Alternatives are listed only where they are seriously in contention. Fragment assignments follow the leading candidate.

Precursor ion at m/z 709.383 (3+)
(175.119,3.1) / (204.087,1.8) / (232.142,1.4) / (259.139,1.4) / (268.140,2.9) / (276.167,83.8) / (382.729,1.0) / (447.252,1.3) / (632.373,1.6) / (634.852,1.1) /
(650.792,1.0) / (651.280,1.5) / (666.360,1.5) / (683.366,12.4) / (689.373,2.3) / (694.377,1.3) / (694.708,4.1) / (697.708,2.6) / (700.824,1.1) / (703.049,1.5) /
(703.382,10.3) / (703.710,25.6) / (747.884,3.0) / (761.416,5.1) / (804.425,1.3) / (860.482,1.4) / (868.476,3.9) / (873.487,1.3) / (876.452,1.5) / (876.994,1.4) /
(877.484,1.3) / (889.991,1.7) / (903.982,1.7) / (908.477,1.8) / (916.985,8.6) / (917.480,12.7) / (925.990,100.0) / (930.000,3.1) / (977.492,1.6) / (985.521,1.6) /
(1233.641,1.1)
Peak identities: 175.12 = y1; 259.14 = y2-NH3; 268.14 = b2; 276.17 = y2; 382.73 = b6++; 447.25 = b7++; 632.37 = y5; 683.37 = b11++; 703.38 = precursor-H2O+++; 703.71 = precursor-NH3+++; 747.88 = b12++; 761.42 = y6; 804.43 = b13++; 868.48 = b14++; 916.99 = b15-H2O++; 917.48 = b15-NH3++; 925.99 = b15++; 930.00 = y15++; 977.49 = y8; 1233.64 = y10
Interpretation: [-17.0265]-QRNILREKQTDEIKDTR (prob. 99%)
PTMs: cyclisation to pyroglutamate on the N-terminus
Molecular formula: C88H152N30O31
Calculated monoisotopic mass: 2125.1240 Da
Matched intensity: 89%
Protein match: Alpha-S1-casein (CSN1S1, P47710)
Species: Homo sapiens
Observed mass: 2125.127 Da
Order not fixed by the main ion series: Q1-R2, N3-R6, K8-Q9, T10-D11

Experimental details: Derived from Homo sapiens. Sample details: material: breast milk. The digest was prepared with trypsin. Acquired with HCD fragmentation.